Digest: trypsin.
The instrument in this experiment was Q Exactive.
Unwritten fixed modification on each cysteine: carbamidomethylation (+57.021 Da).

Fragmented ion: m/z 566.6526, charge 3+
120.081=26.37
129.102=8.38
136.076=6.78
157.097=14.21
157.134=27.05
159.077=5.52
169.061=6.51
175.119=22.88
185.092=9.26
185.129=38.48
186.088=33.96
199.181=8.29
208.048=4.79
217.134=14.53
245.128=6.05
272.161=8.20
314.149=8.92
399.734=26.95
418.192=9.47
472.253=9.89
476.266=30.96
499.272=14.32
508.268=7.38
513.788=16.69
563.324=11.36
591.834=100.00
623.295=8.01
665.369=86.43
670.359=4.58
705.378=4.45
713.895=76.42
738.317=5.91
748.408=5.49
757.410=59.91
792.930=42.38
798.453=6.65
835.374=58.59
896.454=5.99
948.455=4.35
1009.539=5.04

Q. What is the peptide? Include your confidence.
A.
1) IASPFGVIDAVRPAER - 99%

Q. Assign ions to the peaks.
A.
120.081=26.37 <imm. F>
129.102=8.38 <int GV-CO>
136.076=6.78 <unassigned>
157.097=14.21 <int GV>
157.134=27.05 <a2>
159.077=5.52 <int AS>
169.061=6.51 <unassigned>
175.119=22.88 <y1>
185.092=9.26 <int SP>
185.129=38.48 <b2>
186.088=33.96 <unassigned>
199.181=8.29 <unassigned>
208.048=4.79 <unassigned>
217.134=14.53 <int PF-CO>
245.128=6.05 <int PF>
272.161=8.20 <b3>
314.149=8.92 <unassigned>
399.734=26.95 <y7²⁺>
418.192=9.47 <unassigned>
472.253=9.89 <y4>
476.266=30.96 <y13³⁺>
499.272=14.32 <unassigned>
508.268=7.38 <unassigned>
513.788=16.69 <y9²⁺>
563.324=11.36 <y10²⁺>
591.834=100.00 <y11²⁺>
623.295=8.01 <unassigned>
665.369=86.43 <y12²⁺>
670.359=4.58 <unassigned>
705.378=4.45 <y13-NH3²⁺>
713.895=76.42 <y13²⁺>
738.317=5.91 <unassigned>
748.408=5.49 <y14-H2O²⁺>
757.410=59.91 <y14²⁺>
792.930=42.38 <y15²⁺>
798.453=6.65 <y7>
835.374=58.59 <unassigned>
896.454=5.99 <y8-NH3>
948.455=4.35 <unassigned>
1009.539=5.04 <y9-NH3>